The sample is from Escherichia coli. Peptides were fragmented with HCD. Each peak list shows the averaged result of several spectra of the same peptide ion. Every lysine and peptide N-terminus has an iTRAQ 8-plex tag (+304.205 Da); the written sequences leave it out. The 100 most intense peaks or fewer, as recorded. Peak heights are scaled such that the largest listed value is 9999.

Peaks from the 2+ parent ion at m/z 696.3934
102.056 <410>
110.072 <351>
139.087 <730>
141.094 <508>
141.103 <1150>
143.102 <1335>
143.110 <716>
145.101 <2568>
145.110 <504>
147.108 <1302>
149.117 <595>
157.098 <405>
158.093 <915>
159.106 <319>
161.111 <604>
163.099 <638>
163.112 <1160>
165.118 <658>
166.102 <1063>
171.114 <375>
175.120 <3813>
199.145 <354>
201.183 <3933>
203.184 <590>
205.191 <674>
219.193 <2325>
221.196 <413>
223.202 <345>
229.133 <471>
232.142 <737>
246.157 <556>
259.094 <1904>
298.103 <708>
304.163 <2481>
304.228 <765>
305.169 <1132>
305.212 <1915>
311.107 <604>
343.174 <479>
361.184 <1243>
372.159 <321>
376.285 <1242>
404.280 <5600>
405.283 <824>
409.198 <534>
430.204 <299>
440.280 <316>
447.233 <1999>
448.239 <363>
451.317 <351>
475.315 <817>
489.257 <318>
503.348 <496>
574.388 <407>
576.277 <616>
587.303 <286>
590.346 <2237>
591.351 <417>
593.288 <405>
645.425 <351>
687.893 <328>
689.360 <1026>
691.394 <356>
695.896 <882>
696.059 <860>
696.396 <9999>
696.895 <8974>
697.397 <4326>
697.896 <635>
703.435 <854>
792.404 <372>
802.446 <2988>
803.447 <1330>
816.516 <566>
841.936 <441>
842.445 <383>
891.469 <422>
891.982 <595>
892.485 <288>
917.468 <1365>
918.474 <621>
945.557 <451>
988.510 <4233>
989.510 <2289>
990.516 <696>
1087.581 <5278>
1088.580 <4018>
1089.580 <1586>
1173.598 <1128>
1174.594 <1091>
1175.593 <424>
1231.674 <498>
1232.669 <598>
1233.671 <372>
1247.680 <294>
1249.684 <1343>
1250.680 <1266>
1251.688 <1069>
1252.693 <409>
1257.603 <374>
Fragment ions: 696.396 parent^2, 696.895 parent^2 13C, 404.280 b1, 697.397 parent^2 13C2, 988.510 y9, 175.120 y1, 802.446 y7, 989.510 y9 13C, 590.346 b3, 447.233 y4, 305.212 whole tag, 917.468 y8, 803.447 y7 13C, 376.285 a1, 689.360 y6, 158.093 y1-NH3, 703.435 b4, 405.283 b1 13C, 475.315 b2, 990.516 y9 13C2, 697.896 parent^2 13C3, 918.474 y8 13C, 576.277 y5, 816.516 b5, 246.157 y2, 343.174 y3-NH3, 229.133 y2-NH3, 945.557 b6, 591.351 b3 13C, 102.056 E immonium, 448.239 y4 13C, 687.893 parent-NH3^2, 430.204 y4-NH3
Likeliest peptide: VADILESNAR (near certain, 99%)
Modified residues: only the fixed ones; Cleavages seen: 8 of 9; Protein match: Bifunctional aspartokinase/homoserine dehydrogenase 1 (thrA, P00561); Protein positions: 20-29